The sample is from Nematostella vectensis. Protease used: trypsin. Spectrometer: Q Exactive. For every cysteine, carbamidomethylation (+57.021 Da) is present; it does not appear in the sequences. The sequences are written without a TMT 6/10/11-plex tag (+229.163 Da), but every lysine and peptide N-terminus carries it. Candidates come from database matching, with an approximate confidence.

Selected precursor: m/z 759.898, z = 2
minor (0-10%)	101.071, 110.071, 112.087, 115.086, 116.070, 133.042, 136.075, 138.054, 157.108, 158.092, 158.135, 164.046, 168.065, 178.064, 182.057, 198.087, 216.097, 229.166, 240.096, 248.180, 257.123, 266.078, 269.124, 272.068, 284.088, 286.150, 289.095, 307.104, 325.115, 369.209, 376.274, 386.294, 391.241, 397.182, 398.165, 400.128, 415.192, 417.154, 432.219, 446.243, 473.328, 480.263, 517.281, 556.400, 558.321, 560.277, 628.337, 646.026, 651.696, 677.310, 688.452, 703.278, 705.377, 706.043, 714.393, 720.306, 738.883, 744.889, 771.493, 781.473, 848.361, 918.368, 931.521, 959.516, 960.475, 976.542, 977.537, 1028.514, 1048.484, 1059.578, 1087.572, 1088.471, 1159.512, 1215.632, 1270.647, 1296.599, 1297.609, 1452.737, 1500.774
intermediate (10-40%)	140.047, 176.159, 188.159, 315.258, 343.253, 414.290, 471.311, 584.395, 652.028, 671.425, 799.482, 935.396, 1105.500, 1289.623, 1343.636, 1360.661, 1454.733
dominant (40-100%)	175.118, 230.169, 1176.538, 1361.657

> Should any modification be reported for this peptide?
No, nothing to report.

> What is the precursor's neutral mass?
1517.781 Da, from (m/z − 1.00728) × 2.

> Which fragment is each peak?
175.12 is y1; 432.22 is y3; 560.28 is y4; 720.31 is y5; 848.36 is y6; 935.40 is y7; 1048.48 is y8; 1105.50 is y9; 1176.54 is y10; 343.25 is b1; 414.29 is b2; 471.31 is b3; 584.40 is b4; 671.43 is b5; 799.48 is b6; 959.52 is b7; 1087.57 is b8; 1215.63 is b9; 157.11 is y1-H2O; 158.09 is y1-NH3; 286.15 is y2-H2O; 415.19 is y3-NH3; 703.28 is y5-NH3; 918.37 is y7-NH3; 1088.47 is y9-NH3; 1159.51 is y10-NH3; 781.47 is b6-H2O; 315.26 is a1; 386.29 is a2; 556.40 is a4; 771.49 is a6; 931.52 is a7; 1059.58 is a8; 417.15 is internal QCQ; 101.07 is imm Q; 112.09 is imm R-NH3; 133.04 is imm C(cam); 230.17 is tag ion

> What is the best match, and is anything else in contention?
LAGLSQCQQER 99%